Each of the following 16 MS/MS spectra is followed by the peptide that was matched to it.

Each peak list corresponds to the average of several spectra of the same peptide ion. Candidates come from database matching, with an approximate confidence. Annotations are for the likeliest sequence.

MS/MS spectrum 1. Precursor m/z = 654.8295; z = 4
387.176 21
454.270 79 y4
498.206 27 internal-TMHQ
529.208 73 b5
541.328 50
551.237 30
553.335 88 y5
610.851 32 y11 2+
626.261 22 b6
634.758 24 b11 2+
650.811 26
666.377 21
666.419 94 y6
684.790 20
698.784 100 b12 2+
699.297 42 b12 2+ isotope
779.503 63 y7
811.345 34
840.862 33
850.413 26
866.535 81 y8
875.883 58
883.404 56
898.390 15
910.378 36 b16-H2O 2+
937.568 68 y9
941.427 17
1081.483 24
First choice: GYHGNPC[Carbamidomethyl]LTMHQPWASLLVHGIK, fairly confident
Elemental formula: C118H178N34O30S2
Order not shown by the fragments: G1-N5, C7-H11, P13-W14, H20-K23

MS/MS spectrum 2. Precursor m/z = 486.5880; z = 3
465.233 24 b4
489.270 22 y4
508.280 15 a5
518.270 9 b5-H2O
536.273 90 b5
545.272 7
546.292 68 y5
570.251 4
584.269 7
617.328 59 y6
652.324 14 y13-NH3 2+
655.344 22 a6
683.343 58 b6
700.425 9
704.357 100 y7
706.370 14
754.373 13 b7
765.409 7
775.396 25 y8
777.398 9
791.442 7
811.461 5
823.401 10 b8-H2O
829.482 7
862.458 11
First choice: HIVDAFASAGNLSR, confident
Elemental formula: C63H100N20O20
Order not shown by the fragments: H1-D4, N11-R14

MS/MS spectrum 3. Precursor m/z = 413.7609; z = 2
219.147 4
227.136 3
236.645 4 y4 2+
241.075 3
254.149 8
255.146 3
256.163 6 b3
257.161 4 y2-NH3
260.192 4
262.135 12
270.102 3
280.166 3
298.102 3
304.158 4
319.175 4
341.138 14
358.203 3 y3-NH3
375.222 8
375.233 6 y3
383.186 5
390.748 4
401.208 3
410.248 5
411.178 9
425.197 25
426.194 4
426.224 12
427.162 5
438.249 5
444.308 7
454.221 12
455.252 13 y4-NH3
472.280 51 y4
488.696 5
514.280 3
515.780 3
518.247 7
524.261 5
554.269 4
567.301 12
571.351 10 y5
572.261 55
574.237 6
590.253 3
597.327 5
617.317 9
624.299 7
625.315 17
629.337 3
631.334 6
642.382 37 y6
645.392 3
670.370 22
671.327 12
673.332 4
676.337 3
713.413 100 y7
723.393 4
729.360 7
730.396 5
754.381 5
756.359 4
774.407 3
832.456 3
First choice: IAAVPTVR, confident
Elemental formula: C37H67N11O10
Order not shown by the fragments: T6-R8

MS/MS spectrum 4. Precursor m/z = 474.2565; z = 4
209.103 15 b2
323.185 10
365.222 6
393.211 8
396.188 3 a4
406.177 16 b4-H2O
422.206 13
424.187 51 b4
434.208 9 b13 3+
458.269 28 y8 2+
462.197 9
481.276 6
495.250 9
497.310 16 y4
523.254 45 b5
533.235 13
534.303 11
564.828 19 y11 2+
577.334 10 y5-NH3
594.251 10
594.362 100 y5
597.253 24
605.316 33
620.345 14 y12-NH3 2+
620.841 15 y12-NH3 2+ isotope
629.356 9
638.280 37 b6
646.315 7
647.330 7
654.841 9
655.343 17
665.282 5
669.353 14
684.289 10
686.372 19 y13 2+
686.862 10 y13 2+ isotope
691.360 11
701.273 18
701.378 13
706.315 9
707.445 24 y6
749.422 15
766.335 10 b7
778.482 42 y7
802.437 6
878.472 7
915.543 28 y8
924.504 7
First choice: HATNVDQAAAHALPPRPK, confident
Elemental formula: C82H132N28O24
Order not shown by the fragments: H1-A2, T3-N4, P15-K18

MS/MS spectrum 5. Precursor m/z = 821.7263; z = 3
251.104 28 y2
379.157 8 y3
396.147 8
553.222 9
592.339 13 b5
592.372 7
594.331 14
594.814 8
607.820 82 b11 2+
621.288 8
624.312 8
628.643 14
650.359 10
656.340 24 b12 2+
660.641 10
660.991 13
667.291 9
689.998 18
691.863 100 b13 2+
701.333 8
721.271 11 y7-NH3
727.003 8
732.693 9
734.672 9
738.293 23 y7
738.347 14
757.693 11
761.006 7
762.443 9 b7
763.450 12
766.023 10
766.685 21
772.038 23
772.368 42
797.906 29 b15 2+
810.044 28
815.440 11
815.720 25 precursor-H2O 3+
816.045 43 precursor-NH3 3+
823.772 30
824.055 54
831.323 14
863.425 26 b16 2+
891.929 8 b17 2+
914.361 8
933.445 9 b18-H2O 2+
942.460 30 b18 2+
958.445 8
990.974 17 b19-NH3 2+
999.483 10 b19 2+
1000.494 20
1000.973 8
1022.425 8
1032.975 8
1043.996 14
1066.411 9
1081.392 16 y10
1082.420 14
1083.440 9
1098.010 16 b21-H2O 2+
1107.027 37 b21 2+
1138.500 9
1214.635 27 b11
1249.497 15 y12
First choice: IHDLIGIHTDVPAPDMGTNSQTM, confident
Elemental formula: C104H167N29O36S2
Order not shown by the fragments: I1-I5, G6-I7, H8-V11, P14-D15, T22-M23

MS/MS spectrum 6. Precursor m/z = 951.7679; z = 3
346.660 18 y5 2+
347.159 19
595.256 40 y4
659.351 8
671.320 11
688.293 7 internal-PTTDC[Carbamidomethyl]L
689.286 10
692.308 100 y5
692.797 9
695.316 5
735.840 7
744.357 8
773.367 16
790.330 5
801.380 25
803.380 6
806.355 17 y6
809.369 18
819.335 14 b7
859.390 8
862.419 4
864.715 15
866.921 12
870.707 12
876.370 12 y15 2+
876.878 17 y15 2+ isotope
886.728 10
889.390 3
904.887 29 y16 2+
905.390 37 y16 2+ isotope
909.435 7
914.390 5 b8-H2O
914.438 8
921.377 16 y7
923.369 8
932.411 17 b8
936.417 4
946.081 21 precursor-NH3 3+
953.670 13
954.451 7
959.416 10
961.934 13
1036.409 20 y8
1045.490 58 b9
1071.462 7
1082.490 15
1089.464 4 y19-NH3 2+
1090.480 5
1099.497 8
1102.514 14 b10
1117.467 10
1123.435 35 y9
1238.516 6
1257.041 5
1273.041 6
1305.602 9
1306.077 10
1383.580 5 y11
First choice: IMPTTDC[Carbamidomethyl]LIGPAAEFLSDDNPPC[Carbamidomethyl]YR, fairly confident
Elemental formula: C123H189N31O41S3
Order not shown by the fragments: I1-C7, P11-E14, F15-L16, P22-R25

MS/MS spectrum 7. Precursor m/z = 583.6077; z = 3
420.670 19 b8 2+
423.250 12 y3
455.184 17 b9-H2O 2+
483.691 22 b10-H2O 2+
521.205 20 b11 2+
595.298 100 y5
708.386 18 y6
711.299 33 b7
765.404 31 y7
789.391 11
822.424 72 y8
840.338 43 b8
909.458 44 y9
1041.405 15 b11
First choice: KHGEDGSESGGIGDYLK, fairly confident
Elemental formula: C73H113N21O29
Order not shown by the fragments: K1-S7, G13-D14, Y15-K17

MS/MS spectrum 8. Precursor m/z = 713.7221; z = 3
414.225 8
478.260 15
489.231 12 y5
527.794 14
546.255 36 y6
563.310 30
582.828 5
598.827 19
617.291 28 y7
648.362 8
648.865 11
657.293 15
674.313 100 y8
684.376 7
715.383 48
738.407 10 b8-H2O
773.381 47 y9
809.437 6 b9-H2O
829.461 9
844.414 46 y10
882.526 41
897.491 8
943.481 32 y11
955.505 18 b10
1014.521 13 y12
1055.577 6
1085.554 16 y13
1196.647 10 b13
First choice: IQGASLSVAQVAAVAVGAGGGEAR, fairly confident
Elemental formula: C90H155N29O31
Order not shown by the fragments: I1-Q10, G20-R24

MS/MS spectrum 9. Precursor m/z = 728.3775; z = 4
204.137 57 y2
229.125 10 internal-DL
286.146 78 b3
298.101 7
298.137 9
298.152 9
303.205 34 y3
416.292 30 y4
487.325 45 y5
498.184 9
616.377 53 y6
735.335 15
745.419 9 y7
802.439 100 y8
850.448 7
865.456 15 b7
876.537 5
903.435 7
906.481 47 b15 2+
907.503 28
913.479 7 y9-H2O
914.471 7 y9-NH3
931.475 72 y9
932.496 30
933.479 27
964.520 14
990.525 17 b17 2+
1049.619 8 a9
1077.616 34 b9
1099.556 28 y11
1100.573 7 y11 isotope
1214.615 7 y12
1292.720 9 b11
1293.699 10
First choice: LGDLFYRLVSQKFEDPAEGEEALVGK, confident
Elemental formula: C132H204N32O42
Order not shown by the fragments: L1-D3, L4-R7, L8-V9, S10-Q11, K12-E14, P16-A17, G25-K26

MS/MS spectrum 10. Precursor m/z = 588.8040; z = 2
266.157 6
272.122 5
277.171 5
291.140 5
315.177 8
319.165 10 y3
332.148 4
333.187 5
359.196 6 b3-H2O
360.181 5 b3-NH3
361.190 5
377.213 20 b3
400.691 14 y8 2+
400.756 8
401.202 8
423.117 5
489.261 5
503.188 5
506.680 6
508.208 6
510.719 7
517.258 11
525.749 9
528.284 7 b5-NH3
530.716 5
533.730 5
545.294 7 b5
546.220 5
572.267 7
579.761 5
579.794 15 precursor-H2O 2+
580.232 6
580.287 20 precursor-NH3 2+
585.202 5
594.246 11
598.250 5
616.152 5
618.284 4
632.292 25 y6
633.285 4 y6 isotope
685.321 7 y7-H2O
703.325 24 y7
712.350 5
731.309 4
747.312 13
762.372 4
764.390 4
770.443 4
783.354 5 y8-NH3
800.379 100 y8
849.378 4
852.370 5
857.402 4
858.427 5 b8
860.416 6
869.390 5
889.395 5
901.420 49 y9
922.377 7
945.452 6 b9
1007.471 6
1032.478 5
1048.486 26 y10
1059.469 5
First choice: KFTPAPTDSGR, confident
Elemental formula: C51H81N15O17
Order not shown by the fragments: P6-D8, G10-R11

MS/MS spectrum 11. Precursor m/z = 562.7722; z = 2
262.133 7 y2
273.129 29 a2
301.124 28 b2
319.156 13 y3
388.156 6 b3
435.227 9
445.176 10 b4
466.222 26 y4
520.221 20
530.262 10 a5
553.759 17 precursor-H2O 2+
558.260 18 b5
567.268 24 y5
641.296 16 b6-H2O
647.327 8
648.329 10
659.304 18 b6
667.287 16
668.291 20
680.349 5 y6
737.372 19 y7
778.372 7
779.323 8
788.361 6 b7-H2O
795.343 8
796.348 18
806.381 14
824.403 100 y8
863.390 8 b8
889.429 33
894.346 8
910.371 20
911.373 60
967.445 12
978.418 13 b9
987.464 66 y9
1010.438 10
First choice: HYSGITFGDK, confident
Elemental formula: C51H73N13O16
Order not shown by the fragments: none

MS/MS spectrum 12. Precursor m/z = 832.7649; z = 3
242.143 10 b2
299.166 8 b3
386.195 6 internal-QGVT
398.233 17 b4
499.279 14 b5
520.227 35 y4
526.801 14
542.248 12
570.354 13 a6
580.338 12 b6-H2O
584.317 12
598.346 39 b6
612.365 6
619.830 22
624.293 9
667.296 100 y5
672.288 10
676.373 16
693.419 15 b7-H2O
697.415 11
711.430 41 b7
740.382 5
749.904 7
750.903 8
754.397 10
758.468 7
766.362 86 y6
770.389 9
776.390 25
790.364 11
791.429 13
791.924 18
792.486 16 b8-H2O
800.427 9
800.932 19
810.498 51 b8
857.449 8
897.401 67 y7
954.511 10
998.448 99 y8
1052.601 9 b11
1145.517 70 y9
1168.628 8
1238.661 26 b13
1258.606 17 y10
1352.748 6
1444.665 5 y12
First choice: IQGVTVLVGNADALFTMVFETDR, confident
Elemental formula: C111H178N28O35S
Order not shown by the fragments: I1-Q2, G9-A11, D12-A13, E20-R23

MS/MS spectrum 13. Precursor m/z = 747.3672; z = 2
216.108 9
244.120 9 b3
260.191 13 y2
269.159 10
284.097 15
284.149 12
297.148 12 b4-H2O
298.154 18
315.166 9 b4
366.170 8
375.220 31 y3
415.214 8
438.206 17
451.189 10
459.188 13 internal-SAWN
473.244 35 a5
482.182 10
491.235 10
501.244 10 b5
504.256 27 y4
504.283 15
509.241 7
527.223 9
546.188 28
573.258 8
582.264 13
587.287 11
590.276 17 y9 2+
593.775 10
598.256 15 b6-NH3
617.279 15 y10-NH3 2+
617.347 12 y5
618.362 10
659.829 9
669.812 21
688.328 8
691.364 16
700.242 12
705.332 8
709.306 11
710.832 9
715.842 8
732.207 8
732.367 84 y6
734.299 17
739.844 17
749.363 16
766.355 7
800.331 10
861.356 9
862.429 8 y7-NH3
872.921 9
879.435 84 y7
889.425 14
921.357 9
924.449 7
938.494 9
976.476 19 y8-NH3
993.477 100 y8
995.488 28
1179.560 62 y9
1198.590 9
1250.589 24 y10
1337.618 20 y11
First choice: GVSAWNFDIEDLK, confident
Elemental formula: C68H100N16O22
Order not shown by the fragments: G1-V2, L12-K13

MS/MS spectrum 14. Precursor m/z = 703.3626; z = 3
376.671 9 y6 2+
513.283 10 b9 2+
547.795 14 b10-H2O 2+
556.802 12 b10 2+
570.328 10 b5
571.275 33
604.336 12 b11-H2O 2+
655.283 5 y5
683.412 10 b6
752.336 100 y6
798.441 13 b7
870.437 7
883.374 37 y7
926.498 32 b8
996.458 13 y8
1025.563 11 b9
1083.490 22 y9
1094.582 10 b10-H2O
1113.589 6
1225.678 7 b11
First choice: KGVVWLDQVSLMPEDTYK, confident
Elemental formula: C96H150N22O29S
Order not shown by the fragments: K1-W5, E14-K18

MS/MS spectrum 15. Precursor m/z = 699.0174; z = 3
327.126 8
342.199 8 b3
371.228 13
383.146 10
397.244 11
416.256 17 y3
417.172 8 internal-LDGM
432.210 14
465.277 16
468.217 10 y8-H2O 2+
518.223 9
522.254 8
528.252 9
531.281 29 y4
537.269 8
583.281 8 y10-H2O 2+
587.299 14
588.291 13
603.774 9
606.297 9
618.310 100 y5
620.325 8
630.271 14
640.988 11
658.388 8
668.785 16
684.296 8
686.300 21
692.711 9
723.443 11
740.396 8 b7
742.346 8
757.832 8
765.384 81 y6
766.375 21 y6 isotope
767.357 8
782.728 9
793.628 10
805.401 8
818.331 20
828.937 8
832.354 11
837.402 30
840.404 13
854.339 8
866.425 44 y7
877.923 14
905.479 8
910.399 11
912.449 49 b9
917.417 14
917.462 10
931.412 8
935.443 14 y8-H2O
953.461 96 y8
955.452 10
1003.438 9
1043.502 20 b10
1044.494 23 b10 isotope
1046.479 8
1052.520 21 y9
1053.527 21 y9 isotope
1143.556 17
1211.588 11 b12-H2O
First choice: ILDPSTLDGMVSTFSDLQR, confident
Elemental formula: C90H147N23O32S
Order not shown by the fragments: I1-D3, P4-L7, D8-G9, L17-R19

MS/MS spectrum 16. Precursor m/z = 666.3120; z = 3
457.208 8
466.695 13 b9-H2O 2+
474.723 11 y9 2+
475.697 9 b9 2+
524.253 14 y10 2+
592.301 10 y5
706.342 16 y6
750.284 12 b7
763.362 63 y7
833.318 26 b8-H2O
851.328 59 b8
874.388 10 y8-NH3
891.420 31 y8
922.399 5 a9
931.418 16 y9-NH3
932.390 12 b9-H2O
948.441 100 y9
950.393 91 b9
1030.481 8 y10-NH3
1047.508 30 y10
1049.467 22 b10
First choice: KGAMC[Carbamidomethyl]SDTVVGQGNTSAWK, fairly confident
Elemental formula: C82H133N25O29S2
Order not shown by the fragments: K1-D7, T15-K19

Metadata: Organism of origin: Zea mays. Fragment ions were generated by CID.